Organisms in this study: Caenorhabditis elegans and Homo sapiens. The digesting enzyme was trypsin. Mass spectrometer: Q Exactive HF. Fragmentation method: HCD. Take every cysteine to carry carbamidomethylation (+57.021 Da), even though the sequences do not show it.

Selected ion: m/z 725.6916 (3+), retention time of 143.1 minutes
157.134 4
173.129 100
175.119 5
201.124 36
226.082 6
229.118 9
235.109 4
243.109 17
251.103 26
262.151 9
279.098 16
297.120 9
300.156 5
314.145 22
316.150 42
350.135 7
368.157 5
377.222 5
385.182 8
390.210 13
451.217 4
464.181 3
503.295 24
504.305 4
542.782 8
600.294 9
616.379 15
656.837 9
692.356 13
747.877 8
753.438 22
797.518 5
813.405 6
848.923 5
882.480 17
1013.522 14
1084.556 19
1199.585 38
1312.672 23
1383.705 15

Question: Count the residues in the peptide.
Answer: It has 19 residues.

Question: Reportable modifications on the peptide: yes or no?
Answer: No.

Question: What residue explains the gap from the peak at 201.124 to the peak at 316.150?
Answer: The two peaks differ by 115.026; this matches aspartate (D), residue mass 115.027.

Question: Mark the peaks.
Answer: a2 = 173.129, y1 = 175.119, b2 = 201.124, internal-LD = 229.118, internal-YA = 235.109, internal-NQ = 243.109, internal-DY-CO = 251.103, y2 = 262.151, internal-DY = 279.098, internal-AID = 300.156, internal-ANQ = 314.145, b3 = 316.150, internal-DYA = 350.135, y6++ = 377.222, internal-ANQA = 385.182, y3 = 390.210, internal-DYAN = 464.181, y4 = 503.295, y9++ = 542.782, y10++ = 600.294, y5 = 616.379, y11++ = 656.837, y12++ = 692.356, y13-NH3++ = 747.877, y6 = 753.438, y14++ = 813.405, y15++ = 848.923, y7 = 882.480, y8 = 1013.522, y9 = 1084.556, y10 = 1199.585, y11 = 1312.672, y12 = 1383.705

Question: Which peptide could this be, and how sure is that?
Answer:
#1 SLDYANQAIDAMEHILQSR (0.99)

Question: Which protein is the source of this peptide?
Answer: Aminopeptidase-like protein AC3.5 (AC3.5, Q17405, Caenorhabditis elegans), residues 424 to 442.

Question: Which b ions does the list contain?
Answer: b2 and b3.

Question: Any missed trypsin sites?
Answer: None.

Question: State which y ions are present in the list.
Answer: y1, y2, y3, y4, y5, y6, y7, y8, y9, y10, y11, y12, y14 and y15.